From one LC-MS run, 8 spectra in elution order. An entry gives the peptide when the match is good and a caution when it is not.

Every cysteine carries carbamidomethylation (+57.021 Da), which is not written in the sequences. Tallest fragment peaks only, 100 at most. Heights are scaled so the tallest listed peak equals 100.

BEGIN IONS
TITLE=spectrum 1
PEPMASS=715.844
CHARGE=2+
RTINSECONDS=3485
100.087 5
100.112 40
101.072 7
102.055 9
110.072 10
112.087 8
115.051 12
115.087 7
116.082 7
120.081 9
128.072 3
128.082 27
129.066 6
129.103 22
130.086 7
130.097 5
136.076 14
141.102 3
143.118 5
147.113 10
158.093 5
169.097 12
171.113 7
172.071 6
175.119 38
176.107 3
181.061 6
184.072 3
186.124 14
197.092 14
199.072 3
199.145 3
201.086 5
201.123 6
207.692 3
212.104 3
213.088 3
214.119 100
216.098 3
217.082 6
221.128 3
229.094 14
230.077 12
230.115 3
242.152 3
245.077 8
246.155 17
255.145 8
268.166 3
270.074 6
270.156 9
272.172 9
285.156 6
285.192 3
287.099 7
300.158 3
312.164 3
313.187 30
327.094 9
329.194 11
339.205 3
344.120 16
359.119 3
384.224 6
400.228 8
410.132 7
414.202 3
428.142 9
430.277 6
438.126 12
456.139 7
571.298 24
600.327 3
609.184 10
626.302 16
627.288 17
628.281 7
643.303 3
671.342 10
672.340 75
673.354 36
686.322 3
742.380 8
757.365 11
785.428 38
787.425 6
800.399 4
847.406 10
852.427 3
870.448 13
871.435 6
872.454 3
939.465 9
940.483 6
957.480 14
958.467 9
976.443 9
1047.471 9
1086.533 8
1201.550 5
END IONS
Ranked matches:
- GGGTAQLSDGGGAAGPR via the M+2 peak | 0.55
- GGGTAQ(+0.98)LSDGGGAAGPR via the M+1 peak | 0.40
Organism: Taeniopygia guttata
Labelled peaks under the best match: 175.119 [y1]; 272.172 [y2]; 329.194 [y3]; 400.228 [y4]; 757.365 [y9]; 957.480 [y11]; 686.322 [y16^2]; 115.051 [b2]; 172.071 [b3]; 672.340 [b8]; 158.093 [y1-NH3]; 255.145 [y2-NH3]; 312.164 [y3-NH3]; 939.465 [y11-H2O]; 101.072 [Q immonium]; 112.087 [R-NH3 immonium]

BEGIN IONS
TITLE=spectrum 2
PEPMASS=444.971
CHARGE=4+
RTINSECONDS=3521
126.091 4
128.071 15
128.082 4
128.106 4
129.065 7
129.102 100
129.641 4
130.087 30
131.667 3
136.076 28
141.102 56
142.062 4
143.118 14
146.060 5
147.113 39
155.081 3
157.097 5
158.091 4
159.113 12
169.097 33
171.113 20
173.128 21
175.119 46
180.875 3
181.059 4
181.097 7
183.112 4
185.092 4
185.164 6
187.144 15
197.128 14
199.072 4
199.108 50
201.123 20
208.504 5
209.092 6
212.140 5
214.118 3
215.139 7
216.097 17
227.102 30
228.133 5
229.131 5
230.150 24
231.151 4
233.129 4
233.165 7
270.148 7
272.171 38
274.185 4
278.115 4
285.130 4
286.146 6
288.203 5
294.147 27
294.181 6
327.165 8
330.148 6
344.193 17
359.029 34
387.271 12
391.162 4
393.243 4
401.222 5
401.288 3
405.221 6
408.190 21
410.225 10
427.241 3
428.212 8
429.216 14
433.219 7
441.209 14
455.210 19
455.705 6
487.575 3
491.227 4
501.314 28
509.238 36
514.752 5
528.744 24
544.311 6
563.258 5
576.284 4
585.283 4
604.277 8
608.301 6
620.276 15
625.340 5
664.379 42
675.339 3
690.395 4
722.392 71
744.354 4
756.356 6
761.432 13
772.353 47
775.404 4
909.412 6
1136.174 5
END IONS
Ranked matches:
- FREW(+15.99)HHFLVTNM(+15.99)K | 0.55
- FREWH(+15.99)HFLVTNM(+15.99)K | 0.10
- FREWHH(+15.99)FLVTNM(+15.99)K | 0.05
- something unlisted | 0.30
Labelled peaks under the best match: 147.113 [y1]; 294.147 [y2]; 408.190 [y3]; 509.238 [y4]; 608.301 [y5]; 433.219 [b3]; 772.353 [b5]; 909.412 [b6]; 455.210 [b6^2]; 528.744 [b7^2]; 585.283 [b8^2]; 129.102 [y1-H2O]; 130.087 [y1-NH3]; 230.150 [y2-CH4SO]; 344.193 [y3-CH4SO]; 391.162 [y3-NH3]; 491.227 [y4-H2O]; 544.311 [y5-CH4SO]; 576.284 [b8-H2O^2]; 405.221 [a3]; 744.354 [a5]; 231.151 [y2-CH4SO isotope]

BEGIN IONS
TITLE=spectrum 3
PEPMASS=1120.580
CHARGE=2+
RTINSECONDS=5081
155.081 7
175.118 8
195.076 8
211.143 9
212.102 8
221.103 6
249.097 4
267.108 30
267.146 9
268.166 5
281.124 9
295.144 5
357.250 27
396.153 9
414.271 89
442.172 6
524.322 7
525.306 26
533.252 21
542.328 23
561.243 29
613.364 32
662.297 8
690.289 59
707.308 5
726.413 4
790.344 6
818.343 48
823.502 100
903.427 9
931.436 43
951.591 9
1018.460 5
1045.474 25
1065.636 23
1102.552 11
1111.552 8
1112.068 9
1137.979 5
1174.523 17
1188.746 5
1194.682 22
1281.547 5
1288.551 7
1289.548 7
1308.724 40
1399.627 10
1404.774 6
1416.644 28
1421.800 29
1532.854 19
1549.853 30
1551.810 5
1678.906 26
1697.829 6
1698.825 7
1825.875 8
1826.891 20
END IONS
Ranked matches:
- FFEHEQLNENKPLAQGPLK via the M+1 peak | 0.99
Organism: Taeniopygia guttata
Labelled peaks: 357.250 [y3]; 414.271 [y4]; 542.328 [y5]; 613.364 [y6]; 823.502 [y8]; 951.591 [y9]; 1065.636 [y10]; 1194.682 [y11]; 1308.724 [y12]; 1421.800 [y13]; 1549.853 [y14]; 1678.906 [y15]; 295.144 [b2]; 561.243 [b4]; 690.289 [b5]; 818.343 [b6]; 931.436 [b7]; 1045.474 [b8]; 1174.523 [b9]; 1288.551 [b10]; 1416.644 [b11]; 1697.829 [b14]; 1825.875 [b15]; 525.306 [y5-NH3]; 1404.774 [y13-NH3]; 1532.854 [y14-NH3]; 1399.627 [b11-NH3]; 267.146 [a2]; 533.252 [a4]; 790.344 [a6]; 903.427 [a7]; 1111.552 [parent-NH3^2]; 155.081 [internal GP]; 211.143 [internal PL]; 249.097 [internal EH-H2O]; 267.108 [internal EH]; 268.166 [internal GPL]; 396.153 [internal EHE]; 1289.548 [b10 isotope]; 1698.825 [b14 isotope]; 1826.891 [b15 isotope]

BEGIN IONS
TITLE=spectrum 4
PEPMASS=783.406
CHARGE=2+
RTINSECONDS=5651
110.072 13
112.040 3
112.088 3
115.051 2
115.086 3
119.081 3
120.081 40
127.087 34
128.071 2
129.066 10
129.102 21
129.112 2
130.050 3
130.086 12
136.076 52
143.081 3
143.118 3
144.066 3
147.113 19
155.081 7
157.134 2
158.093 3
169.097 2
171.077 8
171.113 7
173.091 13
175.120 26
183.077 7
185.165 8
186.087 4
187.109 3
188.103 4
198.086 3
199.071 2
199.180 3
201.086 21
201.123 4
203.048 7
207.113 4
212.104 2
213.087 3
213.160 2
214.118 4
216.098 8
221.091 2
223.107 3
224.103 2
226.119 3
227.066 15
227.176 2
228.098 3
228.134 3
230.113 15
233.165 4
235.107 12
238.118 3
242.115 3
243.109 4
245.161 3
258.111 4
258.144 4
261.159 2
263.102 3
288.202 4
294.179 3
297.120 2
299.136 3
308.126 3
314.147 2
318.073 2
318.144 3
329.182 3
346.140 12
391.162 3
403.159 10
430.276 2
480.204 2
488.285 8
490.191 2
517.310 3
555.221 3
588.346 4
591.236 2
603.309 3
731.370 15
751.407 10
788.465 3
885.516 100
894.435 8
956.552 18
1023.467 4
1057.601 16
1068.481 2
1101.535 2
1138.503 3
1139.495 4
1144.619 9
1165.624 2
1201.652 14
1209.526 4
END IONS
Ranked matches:
- EAYGSTAPSLASAALR via the M+1 peak | 0.99
Labelled peaks: 175.120 [y1]; 288.202 [y2]; 430.276 [y4]; 517.310 [y5]; 588.346 [y6]; 788.465 [y8]; 885.516 [y9]; 956.552 [y10]; 1057.601 [y11]; 1144.619 [y12]; 1201.652 [y13]; 201.086 [b2]; 158.093 [y1-NH3]; 183.077 [b2-H2O]; 346.140 [b3-H2O]; 403.159 [b4-H2O]; 490.191 [b5-H2O]; 591.236 [b6-H2O]; 173.091 [a2]; 115.086 [internal AA-CO]; 143.081 [internal AA]; 169.097 [internal AP]; 201.123 [internal SL]; 207.113 [internal AY-CO]; 212.104 [internal ASA-H2O]; 221.091 [internal YG]; 230.113 [internal ASA]; 235.107 [internal AY]; 308.126 [internal YGS]; 112.088 [R-NH3 immonium]; 129.112 [R immonium]; 136.076 [Y immonium]

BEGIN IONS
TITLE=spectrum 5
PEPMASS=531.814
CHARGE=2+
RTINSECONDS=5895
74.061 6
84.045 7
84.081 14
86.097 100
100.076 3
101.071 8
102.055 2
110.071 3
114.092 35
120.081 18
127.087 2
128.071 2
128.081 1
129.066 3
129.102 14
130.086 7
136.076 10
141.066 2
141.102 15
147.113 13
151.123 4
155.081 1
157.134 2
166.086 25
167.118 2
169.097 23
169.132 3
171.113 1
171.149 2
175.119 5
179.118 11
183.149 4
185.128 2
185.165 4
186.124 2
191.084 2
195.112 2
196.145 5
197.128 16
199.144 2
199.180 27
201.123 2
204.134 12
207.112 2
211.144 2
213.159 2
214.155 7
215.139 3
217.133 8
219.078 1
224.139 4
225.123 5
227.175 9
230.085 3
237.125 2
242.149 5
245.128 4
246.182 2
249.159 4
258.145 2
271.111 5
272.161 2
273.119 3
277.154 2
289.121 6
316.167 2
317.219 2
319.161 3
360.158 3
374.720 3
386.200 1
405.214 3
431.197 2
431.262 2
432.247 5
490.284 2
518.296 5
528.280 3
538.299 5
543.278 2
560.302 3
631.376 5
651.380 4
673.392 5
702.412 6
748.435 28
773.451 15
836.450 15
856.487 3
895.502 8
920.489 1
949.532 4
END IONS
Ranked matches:
- ILYLQLGDK | 0.95
Organism: Taeniopygia guttata
Labelled peaks: 147.113 [y1]; 319.161 [y3]; 432.247 [y4]; 560.302 [y5]; 673.392 [y6]; 836.450 [y7]; 949.532 [y8]; 227.175 [b2]; 631.376 [b5]; 129.102 [y1-H2O]; 130.086 [y1-NH3]; 543.278 [y5-NH3]; 199.180 [a2]; 405.214 [internal YLQ]; 518.296 [internal LYLQ]; 84.045 [Q-NH3 immonium]; 84.081 [K-NH3 immonium]; 86.097 [L/I immonium]; 101.071 [Q immonium]; 136.076 [Y immonium]

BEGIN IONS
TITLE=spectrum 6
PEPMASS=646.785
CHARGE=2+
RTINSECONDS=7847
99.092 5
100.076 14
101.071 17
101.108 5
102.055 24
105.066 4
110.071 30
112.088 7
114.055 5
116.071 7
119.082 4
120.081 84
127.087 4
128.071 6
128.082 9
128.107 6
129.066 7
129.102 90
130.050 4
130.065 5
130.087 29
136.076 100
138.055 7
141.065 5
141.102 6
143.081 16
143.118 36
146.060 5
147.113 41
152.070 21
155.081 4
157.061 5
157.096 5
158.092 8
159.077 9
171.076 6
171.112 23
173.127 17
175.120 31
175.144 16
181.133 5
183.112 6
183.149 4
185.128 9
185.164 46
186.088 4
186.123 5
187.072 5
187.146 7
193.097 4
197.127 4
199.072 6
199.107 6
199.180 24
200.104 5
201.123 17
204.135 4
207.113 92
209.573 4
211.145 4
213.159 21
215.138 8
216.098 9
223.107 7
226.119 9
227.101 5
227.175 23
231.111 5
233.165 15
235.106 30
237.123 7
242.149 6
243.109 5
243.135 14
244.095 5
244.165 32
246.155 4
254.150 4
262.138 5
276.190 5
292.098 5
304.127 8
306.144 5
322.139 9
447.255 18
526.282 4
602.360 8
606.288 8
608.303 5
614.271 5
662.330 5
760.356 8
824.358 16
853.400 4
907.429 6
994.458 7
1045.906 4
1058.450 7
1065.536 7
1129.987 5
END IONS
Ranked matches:
- AYSFAM(+15.99)GSW(+31.99)PK | 0.85
- something unlisted | 0.15
Organism: Taeniopygia guttata
Labelled peaks: 147.113 [y1]; 244.165 [y2]; 606.288 [y5]; 824.358 [y7]; 1058.450 [y9]; 235.106 [b2]; 322.139 [b3]; 129.102 [y1-H2O]; 130.087 [y1-NH3]; 760.356 [y7-CH4SO]; 907.429 [y8-CH4SO]; 994.458 [y9-CH4SO]; 304.127 [b3-H2O]; 207.113 [a2]; 292.098 [internal M(+15.99)GS]; 306.144 [internal SFA]; 101.108 [K immonium]; 120.081 [F immonium]; 136.076 [Y immonium]

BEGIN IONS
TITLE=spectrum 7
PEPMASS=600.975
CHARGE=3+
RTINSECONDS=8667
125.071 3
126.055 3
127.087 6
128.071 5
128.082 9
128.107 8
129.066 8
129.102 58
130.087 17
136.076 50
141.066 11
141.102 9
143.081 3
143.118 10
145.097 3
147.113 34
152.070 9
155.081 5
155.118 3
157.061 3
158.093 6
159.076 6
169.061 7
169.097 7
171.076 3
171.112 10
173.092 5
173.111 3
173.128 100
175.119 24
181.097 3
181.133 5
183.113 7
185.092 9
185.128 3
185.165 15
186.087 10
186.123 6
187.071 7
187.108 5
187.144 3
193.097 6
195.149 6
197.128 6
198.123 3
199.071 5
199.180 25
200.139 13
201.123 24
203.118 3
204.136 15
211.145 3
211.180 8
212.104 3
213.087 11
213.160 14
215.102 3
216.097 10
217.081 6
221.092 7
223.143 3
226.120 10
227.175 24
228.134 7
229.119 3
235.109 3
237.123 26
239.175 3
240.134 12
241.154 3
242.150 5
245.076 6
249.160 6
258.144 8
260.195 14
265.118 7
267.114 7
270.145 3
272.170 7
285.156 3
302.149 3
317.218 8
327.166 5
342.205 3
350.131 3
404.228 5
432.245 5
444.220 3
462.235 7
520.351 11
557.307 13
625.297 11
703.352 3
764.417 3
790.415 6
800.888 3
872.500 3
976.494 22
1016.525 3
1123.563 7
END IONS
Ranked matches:
- SIYGEKFPDEN(+0.98)FILK | 0.98
Labelled peaks: 147.113 [y1]; 260.195 [y2]; 187.144 [y3^2]; 520.351 [y4]; 764.417 [y6]; 976.494 [y8]; 1123.563 [y9]; 800.888 [y13^2]; 201.123 [b2]; 129.102 [y1-H2O]; 130.087 [y1-NH3]; 183.113 [b2-H2O]; 173.128 [a2]; 350.131 [internal YGE]; 462.235 [internal GEKF]; 136.076 [Y immonium]

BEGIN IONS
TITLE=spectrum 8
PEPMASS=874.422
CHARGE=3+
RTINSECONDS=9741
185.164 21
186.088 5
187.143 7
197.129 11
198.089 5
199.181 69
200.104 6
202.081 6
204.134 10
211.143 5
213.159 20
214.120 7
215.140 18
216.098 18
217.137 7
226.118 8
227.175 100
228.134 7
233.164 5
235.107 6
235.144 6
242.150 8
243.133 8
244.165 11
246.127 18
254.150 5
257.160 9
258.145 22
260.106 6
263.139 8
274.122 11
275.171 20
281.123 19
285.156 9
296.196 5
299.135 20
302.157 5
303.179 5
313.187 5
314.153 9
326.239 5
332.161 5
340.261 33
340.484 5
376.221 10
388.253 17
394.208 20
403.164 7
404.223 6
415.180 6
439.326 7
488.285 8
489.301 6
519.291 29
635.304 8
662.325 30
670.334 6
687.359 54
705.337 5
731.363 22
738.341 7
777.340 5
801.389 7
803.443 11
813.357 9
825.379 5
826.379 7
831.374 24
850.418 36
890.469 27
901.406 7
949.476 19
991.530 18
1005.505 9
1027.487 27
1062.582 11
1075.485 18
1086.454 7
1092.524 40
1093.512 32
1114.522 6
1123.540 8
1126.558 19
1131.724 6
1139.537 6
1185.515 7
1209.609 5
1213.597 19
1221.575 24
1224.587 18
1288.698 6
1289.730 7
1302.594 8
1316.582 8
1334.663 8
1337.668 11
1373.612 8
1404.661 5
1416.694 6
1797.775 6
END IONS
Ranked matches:
- LTSDPTDTPVVCLESDSGNIMIQK via the M+1 peak | 0.99
Organism: Taeniopygia guttata
Labelled peaks: 275.171 [y2]; 388.253 [y3]; 519.291 [y4]; 803.443 [y7]; 890.469 [y8]; 1005.505 [y9]; 1092.524 [y10]; 1221.575 [y11]; 1334.663 [y12]; 215.140 [b2]; 831.374 [b8]; 1027.487 [b10]; 1126.558 [b11]; 257.160 [y2-H2O]; 258.145 [y2-NH3]; 1093.512 [y20-H2O^2]; 197.129 [b2-H2O]; 813.357 [b8-H2O]; 187.143 [a2]; 285.156 [internal GNI]; 296.196 [internal PVV]; 403.164 [internal CLE]; 415.180 [internal PTDT]

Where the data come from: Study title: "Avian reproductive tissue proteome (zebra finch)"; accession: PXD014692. organism=Taeniopygia guttata. The study characterises the germline-restricted chromosome (GRC) of the zebra finch and tests whether GRC-linked gene paralogs are translated. Testes from seven males and ovaries from two females were analysed by gel-fractionated shotgun proteomics, searching for peptides specific to GRC-linked versus autosomal paralogs. Protease for the digest: trypsin. Tandem mass spectra were obtained on Q Exactive by means of HCD fragmentation.